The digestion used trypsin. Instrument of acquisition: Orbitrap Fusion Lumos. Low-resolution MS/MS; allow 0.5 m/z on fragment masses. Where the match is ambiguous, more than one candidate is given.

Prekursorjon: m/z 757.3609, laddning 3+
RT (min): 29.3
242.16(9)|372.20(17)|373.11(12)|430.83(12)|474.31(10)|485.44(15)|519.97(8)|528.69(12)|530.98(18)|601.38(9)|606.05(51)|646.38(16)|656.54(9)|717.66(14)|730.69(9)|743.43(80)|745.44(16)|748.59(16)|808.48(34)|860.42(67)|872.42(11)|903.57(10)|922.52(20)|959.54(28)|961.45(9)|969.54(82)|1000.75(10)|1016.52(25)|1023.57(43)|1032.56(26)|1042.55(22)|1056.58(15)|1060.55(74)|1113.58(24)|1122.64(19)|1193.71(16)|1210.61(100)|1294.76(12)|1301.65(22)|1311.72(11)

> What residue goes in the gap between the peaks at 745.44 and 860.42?
Subtraction gives 114.98, which matches the residue mass of aspartate (D) (115.03).

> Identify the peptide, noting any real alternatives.
GRDGPYVDVTPGSPEPGDDALR (99%)

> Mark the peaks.
ion	m/z
y12	1210.61
y9	969.54
y7	743.43
b10	1060.55
b8	860.42
y12^2+	606.05
b9	959.54
a10	1032.56
y11	1113.58
b10-H2O	1042.55
b13	1301.65
b10^2+	530.98
y7^2+	372.20
b7	745.44
y6 or b6	646.38
y10	1056.58
y9^2+	485.44
b8^2+	430.83
y13	1311.72
y8	872.42
y4	474.31
y13^2+	656.54
b5^2+	242.16

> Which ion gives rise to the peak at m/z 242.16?
That's b5^2+ at m/z 242.16, in other words the first 5 residues (GRDGP), charge 2+.